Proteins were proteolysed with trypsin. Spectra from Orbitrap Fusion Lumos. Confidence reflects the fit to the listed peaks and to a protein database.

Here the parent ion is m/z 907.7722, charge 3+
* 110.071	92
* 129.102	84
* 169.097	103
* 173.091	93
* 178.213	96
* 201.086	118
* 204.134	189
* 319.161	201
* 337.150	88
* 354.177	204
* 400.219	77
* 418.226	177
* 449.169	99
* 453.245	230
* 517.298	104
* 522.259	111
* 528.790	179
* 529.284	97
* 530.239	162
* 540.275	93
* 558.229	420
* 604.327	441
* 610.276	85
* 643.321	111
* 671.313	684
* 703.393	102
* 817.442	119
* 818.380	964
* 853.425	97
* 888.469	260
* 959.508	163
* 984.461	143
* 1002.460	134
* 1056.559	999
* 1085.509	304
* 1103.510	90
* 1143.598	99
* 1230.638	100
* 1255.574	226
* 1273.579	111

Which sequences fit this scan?
DASFHIFPSTSTAESSPAANVSVVDGK
ID confidence: 99%

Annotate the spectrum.
ion	m/z
y2	204.134
y3	319.161
y4	418.226
y5	517.298
y6	604.327
y7	703.393
y8	817.442
y9	888.469
y10	959.508
y11	1056.559
y11 2+	528.790
y12	1143.598
y13	1230.638
b5	558.229
b6	671.313
b7	818.380
b9	1002.460
b10	1103.510
y1-H2O	129.102
y4-H2O	400.219
b9-H2O	984.461
b10-H2O	1085.509
b12-H2O	1273.579
a6	643.321
internal PA	169.097
internal TA	173.091
internal AE	201.086
internal PAAN	354.177
internal PAANV	453.245
internal PAANVS	540.275
immonium H	110.071

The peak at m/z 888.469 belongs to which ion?
The ion observed at m/z 888.469 is y9. It represents the last 9 residues (ANVSVVDGK), charge 1+.